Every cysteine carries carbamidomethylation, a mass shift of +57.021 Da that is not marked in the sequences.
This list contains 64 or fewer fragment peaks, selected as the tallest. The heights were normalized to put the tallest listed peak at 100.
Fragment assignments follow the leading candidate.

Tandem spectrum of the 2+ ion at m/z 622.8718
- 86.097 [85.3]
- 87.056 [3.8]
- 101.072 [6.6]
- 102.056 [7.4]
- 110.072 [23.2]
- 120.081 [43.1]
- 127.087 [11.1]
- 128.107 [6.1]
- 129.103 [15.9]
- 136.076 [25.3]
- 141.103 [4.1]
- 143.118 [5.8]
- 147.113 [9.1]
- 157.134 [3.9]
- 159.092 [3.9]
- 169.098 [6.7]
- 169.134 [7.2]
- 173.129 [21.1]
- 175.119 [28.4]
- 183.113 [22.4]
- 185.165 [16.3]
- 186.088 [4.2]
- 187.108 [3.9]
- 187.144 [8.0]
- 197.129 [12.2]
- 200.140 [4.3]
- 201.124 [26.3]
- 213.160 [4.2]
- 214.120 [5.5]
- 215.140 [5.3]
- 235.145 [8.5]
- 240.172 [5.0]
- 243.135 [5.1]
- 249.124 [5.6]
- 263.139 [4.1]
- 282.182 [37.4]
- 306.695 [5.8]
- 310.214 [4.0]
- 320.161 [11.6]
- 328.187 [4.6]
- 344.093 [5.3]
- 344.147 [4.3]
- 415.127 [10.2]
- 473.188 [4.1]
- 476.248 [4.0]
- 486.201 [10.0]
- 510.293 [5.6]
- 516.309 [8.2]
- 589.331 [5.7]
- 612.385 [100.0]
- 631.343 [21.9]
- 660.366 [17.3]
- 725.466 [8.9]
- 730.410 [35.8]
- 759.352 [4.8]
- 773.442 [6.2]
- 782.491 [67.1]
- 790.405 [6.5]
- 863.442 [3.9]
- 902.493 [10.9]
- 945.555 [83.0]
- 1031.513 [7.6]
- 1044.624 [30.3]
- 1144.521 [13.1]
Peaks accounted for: y1 = 175.119, y6 = 612.385, y6²⁺ = 306.695, y7 = 725.466, y8 = 782.491, y9 = 945.555, y10 = 1044.624, b2 = 201.124, b7 = 730.410, b2-H2O = 183.113, b3-H2O = 282.182, a2 = 173.129, internal PV-CO = 169.134, internal PV = 197.129, internal VY-CO = 235.145, internal VY = 263.139, internal LPV = 310.214, internal VYG = 320.161, imm(L/I) = 86.097, imm(Y) = 136.076
Matches:
- VTVYGLPVVAAR | secure
Formula: C58H97N15O15 | Theoretical neutral mass: 1243.7289 Da | Precursor mass error: +0.2 ppm | Intensity explained: 63% | Bonds covered: 7 of 11 | Precursor neutral mass: 1243.729 Da | Stretches of unproven order: V1-T2, V8-A11

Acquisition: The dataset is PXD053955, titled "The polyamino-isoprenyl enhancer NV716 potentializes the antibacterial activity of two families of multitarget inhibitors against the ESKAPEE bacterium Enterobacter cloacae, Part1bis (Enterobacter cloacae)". Sampled organism(s): Enterobacter cloacae. Conditions of this sample: strain: ATCC 23355; material: cell lysate; extract: streptavidin enrichment of click-labelled proteins. The proteins were cleaved with trypsin. Instrument of acquisition: Q Exactive Plus. Peaks come from MaxQuant's processed lists, in which most multiply charged fragments are given as 1+.